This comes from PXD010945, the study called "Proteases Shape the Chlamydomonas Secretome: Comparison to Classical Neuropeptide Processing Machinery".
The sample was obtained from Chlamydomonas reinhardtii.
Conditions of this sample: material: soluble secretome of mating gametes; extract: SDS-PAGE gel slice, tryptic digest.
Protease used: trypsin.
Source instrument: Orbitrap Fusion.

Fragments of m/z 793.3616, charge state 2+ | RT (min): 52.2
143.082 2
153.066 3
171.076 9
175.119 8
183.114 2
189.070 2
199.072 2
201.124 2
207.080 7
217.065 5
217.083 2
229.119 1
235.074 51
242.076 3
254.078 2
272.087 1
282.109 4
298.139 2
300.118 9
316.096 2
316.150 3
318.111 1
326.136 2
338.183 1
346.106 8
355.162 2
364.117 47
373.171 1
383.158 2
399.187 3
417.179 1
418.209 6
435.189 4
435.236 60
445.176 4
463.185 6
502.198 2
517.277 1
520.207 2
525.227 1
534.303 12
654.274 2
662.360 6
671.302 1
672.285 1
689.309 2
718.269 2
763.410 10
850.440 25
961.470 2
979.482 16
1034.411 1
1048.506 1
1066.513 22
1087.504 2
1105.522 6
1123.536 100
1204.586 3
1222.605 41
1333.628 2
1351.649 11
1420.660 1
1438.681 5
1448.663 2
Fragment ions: y1 175.12, y2 338.18, y3 435.24, y4 534.30, y5 662.36, y6 763.41, y7 850.44, y8 979.48, y9 1066.51, y10 1123.54, y11 1222.61, y12 1351.65, y13 1438.68, b2 235.07, b3 364.12, b4 463.19, b5 520.21, y3-NH3 418.21, y4-NH3 517.28, y8-H2O 961.47, y9-H2O 1048.51, y10-H2O 1105.52, y11-H2O 1204.59, y12-H2O 1333.63, y13-H2O 1420.66, b2-CH4SO 171.08, b2-H2O 217.07, b3-CH4SO 300.12, b3-H2O 346.11, b4-CH4SO 399.19, b4-H2O 445.18, b5-H2O 502.20, b7-CH4SO 672.29, b7-H2O 718.27, b10-H2O 1034.41, a2 207.08, a4 435.19, internal SE-H2O 199.07, internal EV-CO 201.12, internal SE 217.08, internal EV 229.12, internal SEV-H2O 298.14, internal SEV 316.15, internal SEVG 373.17
Best hit: M[Oxidation]SEVGSESTQVPYR
Confidence: secure
PTMs: oxidation on M1 | Formula: C65H104N18O26S | Matched intensity: 93% | Observed mass: 1584.709 Da